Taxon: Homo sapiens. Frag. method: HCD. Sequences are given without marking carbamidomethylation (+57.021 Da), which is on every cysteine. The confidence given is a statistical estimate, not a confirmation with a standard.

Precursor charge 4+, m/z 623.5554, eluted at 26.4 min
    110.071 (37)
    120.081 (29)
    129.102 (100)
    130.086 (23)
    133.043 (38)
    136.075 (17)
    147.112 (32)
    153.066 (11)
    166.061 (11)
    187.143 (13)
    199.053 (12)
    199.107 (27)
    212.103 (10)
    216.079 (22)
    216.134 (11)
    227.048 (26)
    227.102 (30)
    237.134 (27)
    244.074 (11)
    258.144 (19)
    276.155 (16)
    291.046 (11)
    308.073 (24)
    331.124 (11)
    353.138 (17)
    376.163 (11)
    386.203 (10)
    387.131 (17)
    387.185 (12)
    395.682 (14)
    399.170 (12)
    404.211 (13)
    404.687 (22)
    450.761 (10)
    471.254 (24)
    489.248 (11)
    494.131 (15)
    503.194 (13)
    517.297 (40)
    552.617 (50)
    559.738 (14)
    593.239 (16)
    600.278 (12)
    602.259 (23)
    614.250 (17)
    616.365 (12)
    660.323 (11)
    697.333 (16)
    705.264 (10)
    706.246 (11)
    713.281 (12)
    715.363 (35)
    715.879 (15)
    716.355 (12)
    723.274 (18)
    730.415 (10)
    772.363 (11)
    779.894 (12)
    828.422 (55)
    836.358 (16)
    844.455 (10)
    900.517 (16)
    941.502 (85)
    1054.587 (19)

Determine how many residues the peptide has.
It has 21 residues.

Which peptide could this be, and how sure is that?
{"CM[Oxidation]ADKTLPECSKLPNNVLQEK": "near certain, 99%"}

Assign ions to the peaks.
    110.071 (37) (unassigned)
    120.081 (29) (unassigned)
    129.102 (100) (y1-H2O)
    130.086 (23) (y1-NH3)
    133.043 (38) (a1)
    136.075 (17) (unassigned)
    147.112 (32) (y1)
    153.066 (11) (unassigned)
    166.061 (11) (unassigned)
    187.143 (13) (unassigned)
    199.053 (12) (unassigned)
    199.107 (27) (int PE-CO)
    212.103 (10) (int PN)
    216.079 (22) (unassigned)
    216.134 (11) (int SK)
    227.048 (26) (unassigned)
    227.102 (30) (int PE)
    237.134 (27) (unassigned)
    244.074 (11) (b2-CH4SO)
    258.144 (19) (y2-H2O)
    276.155 (16) (y2)
    291.046 (11) (unassigned)
    308.073 (24) (b2)
    331.124 (11) (unassigned)
    353.138 (17) (b6-H2O²⁺)
    376.163 (11) (int CSK)
    386.203 (10) (y3-H2O)
    387.131 (17) (int PEC)
    387.185 (12) (y3-NH3)
    395.682 (14) (unassigned)
    399.170 (12) (unassigned)
    404.211 (13) (y3)
    404.687 (22) (unassigned)
    450.761 (10) (unassigned)
    471.254 (24) (y8²⁺)
    489.248 (11) (int CSKL)
    494.131 (15) (b4)
    503.194 (13) (unassigned)
    517.297 (40) (y4)
    552.617 (50) (y14³⁺)
    559.738 (14) (unassigned)
    593.239 (16) (unassigned)
    600.278 (12) (unassigned)
    602.259 (23) (int PECSK)
    614.250 (17) (unassigned)
    616.365 (12) (y5)
    660.323 (11) (unassigned)
    697.333 (16) (unassigned)
    705.264 (10) (b6-H2O)
    706.246 (11) (b6-NH3)
    713.281 (12) (unassigned)
    715.363 (35) (unassigned)
    715.879 (15) (unassigned)
    716.355 (12) (unassigned)
    723.274 (18) (b6)
    730.415 (10) (y6)
    772.363 (11) (b7-CH4SO)
    779.894 (12) (y13²⁺)
    828.422 (55) (y14²⁺)
    836.358 (16) (b7)
    844.455 (10) (y7)
    900.517 (16) (unassigned)
    941.502 (85) (y8)
    1054.587 (19) (y9)